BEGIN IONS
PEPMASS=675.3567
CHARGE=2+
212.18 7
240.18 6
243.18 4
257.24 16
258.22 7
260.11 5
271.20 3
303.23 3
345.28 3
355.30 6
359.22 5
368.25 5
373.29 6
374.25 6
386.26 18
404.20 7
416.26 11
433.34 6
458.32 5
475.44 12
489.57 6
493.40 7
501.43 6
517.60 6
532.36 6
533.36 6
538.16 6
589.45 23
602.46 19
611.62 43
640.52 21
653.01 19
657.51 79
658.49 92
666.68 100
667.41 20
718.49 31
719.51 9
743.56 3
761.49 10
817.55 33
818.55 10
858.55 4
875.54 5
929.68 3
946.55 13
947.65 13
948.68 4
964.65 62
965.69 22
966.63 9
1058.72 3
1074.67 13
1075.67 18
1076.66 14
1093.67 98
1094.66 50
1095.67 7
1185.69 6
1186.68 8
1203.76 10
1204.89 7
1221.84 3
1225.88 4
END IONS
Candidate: (cam)-AKEFVENAKEK, 0.85
Elemental formula: C59H96N16O20
Theoretical neutral mass: 1348.6987 Da
Share of listed intensity explained: 63%
Cleavages seen: 9 of 10
From protein: UPF0337 protein SAV0840 (SAV0840, Q99VG5)
Interpreted peaks:
666.68 → precursor-H2O++
1093.67 → y9+
964.65 → y8+
1094.66 → y9+ isotope
611.62 → y10++
817.55 → y7+
718.49 → y6+
589.45 → y5+
965.69 → y8+ isotope
602.46 → b10++ or y10-H2O++
1075.67 → y9-H2O+
386.26 → b3+
257.24 → b2+
946.55 → b8+
1074.67 → b9+
475.44 → y4+
761.49 → b6+
818.55 → y7+ isotope
1203.76 → b10+ or y10-H2O+
719.51 → y6+ isotope
1186.68 → b10-NH3+
404.20 → y3+
240.18 → b2-NH3+
1185.69 → b10-H2O+
533.36 → b4+
458.32 → y4-NH3+
368.25 → b3-H2O+
875.54 → b7+
858.55 → b7-NH3+
1221.84 → y10+
743.56 → b6-H2O+
929.68 → b8-NH3+

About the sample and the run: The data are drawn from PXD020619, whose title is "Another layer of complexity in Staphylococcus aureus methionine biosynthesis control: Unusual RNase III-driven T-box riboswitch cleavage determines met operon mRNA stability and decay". The sample was sourced from Staphylococcus aureus subsp. aureus str. Newman. Experimental condition: strain: Newman; material: cells; medium: chemically defined medium without methionine; treatment: methionine addition after methionine deprivation; dose: 10 mM methionine. The proteins had been digested by trypsin. Expect fragment mass errors of up to 0.5 m/z.